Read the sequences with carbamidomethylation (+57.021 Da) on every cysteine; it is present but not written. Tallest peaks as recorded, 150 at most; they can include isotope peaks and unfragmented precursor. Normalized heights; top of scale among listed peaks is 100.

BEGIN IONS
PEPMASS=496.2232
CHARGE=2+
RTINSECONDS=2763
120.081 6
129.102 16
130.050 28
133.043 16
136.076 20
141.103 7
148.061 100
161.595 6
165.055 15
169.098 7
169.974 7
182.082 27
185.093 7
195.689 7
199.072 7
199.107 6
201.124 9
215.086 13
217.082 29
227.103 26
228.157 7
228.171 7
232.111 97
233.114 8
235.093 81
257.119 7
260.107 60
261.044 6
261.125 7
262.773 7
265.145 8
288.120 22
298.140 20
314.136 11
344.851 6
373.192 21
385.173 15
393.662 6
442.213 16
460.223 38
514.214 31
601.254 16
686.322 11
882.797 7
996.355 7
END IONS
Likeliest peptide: CVLSPEASE
Estimated confidence: 0.99
Also possible: none
Elemental formula: C40H66N10O17S; Calculated monoisotopic mass: 990.4328 Da; Mass error: -1.0 ppm; Explained intensity: 76%; Bond coverage: 6 of 8; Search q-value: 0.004; Measured neutral mass: 990.432 Da; Specificity: one end was not made by the enzyme; Order not shown by the fragments: C1-V2, P5-E6
Explained peaks:
* 130.050 = y1-H2O
* 133.043 = a1
* 148.061 = y1
* 185.093 = internal SP
* 199.107 = internal PE-CO
* 201.124 = internal LS
* 217.082 = y2-H2O
* 227.103 = internal PE
* 232.111 = a2
* 233.114 = a2 13C
* 235.093 = y2
* 260.107 = b2
* 288.120 = y3-H2O
* 298.140 = internal PEA
* 314.136 = internal SPE
* 373.192 = b3
* 385.173 = internal SPEA
* 442.213 = b4-H2O
* 460.223 = b4
* 514.214 = y5-H2O
* 601.254 = y6-H2O
* 686.322 = b6

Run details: The protein sample was treated with Asp-N for digestion. Data were collected with HCD fragmentation on Orbitrap Exploris 480.